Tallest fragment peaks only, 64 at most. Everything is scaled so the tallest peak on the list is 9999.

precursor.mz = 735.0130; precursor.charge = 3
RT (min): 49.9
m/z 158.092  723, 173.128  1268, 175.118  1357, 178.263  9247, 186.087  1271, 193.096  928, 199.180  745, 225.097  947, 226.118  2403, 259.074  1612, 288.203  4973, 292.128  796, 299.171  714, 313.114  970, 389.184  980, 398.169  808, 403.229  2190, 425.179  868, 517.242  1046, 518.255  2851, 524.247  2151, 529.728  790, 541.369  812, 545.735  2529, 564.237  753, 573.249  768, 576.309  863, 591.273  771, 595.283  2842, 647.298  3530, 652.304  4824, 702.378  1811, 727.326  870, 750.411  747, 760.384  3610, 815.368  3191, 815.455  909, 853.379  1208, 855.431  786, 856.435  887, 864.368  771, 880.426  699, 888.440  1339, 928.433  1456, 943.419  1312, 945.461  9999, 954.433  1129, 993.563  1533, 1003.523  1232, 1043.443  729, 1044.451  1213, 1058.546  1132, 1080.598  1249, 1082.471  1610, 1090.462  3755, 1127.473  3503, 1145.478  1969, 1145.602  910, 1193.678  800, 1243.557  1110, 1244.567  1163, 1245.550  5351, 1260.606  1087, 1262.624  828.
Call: HSAEVAGYQDSIGQLEN[Deamidated]DLR
Conf.: 99%
Other candidates: none found
Mods: deamidation on N17
Formula: C92H143N27O36
Theoretical neutral mass: 2202.0189 Da
Precursor mass error: -0.8 ppm
Matched intensity: 52%
Bonds covered: 17 of 19
Observed mass: 2202.017 Da
Residues whose order the peaks leave open: H1-S2, A3-E4
Ions assigned:
m/z 158.092  723 [y(1)-NH3], 173.128  1268 [n/a], 175.118  1357 [y(1)], 178.263  9247 [n/a], 186.087  1271 [internal-GQ], 193.096  928 [n/a], 199.180  745 [n/a], 225.097  947 [b(2)], 226.118  2403 [n/a], 259.074  1612 [n/a], 288.203  4973 [y(2)], 292.128  796 [internal-YQ], 299.171  714 [internal-IGQ], 313.114  970 [n/a], 389.184  980 [n/a], 398.169  808 [n/a], 403.229  2190 [y(3)], 425.179  868 [b(4)], 517.242  1046 [n/a], 518.255  2851 [y(4)], 524.247  2151 [b(5)], 529.728  790 [b(10)²⁺], 541.369  812 [n/a], 545.735  2529 [n/a], 564.237  753 [b(11)-H2O²⁺], 573.249  768 [b(11)²⁺], 576.309  863 [n/a], 591.273  771 [n/a], 595.283  2842 [b(6)], 647.298  3530 [y(5)], 652.304  4824 [b(7)], 702.378  1811 [n/a], 727.326  870 [n/a], 750.411  747 [n/a], 760.384  3610 [y(6)], 815.368  3191 [b(8)], 815.455  909 [n/a], 853.379  1208 [n/a], 855.431  786 [n/a], 856.435  887 [n/a], 864.368  771 [n/a], 880.426  699 [n/a], 888.440  1339 [y(7)], 928.433  1456 [y(8)-NH3], 943.419  1312 [b(9)], 945.461  9999 [y(8)], 954.433  1129 [n/a], 993.563  1533 [n/a], 1003.523  1232 [n/a], 1043.443  729 [n/a], 1044.451  1213 [n/a], 1058.546  1132 [y(9)], 1080.598  1249 [n/a], 1082.471  1610 [n/a], 1090.462  3755 [n/a], 1127.473  3503 [b(11)-H2O], 1145.478  1969 [b(11)], 1145.602  910 [n/a], 1193.678  800 [n/a], 1243.557  1110 [n/a], 1244.567  1163 [n/a], 1245.550  5351 [n/a], 1260.606  1087 [y(11)], 1262.624  828 [n/a].

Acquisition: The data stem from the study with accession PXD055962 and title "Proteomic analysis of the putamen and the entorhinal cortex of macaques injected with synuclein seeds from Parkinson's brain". The sample: organism: Papio (baboon). Proteolysis: trypsin. Run on Orbitrap Fusion Lumos, fragmented with HCD.